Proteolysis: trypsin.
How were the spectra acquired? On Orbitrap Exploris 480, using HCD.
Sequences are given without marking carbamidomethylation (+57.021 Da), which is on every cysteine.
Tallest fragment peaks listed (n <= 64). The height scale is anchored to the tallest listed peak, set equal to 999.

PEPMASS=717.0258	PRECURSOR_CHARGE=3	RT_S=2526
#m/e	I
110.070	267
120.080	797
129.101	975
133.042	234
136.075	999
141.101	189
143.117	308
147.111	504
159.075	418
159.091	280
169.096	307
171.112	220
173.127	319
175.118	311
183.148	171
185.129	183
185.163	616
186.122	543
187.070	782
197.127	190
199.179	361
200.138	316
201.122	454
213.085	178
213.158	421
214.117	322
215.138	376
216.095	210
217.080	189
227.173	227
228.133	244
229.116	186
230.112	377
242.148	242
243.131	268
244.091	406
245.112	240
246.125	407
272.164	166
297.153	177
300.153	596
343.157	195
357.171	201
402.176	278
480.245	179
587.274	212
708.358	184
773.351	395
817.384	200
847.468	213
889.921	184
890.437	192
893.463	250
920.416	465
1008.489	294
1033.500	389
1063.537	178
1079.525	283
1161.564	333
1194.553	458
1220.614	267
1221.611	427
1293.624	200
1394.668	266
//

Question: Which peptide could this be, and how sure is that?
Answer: DALLENVTVDADGKIDFADK - 99%

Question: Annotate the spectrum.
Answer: imm F (120.080) | y1-H2O+ (129.101) | y1+ (147.111) | a2+ (159.075) | b2+ (187.070) | int(ADG) (244.091) | y2-NH3+ (245.112) | b3+ (300.153) | int(ENV) (343.157) | int(LEN) (357.171) | y4+ (480.245) | y6+ (708.358) | y8+ (893.463) | y9+ (1008.489) | y10+ (1079.525) | y11+ (1194.553) | y12+ (1293.624) | y13+ (1394.668)

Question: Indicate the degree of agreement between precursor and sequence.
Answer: The expected m/z is 717.0268, making the error -1.4 ppm.

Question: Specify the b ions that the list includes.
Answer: b2 and b3.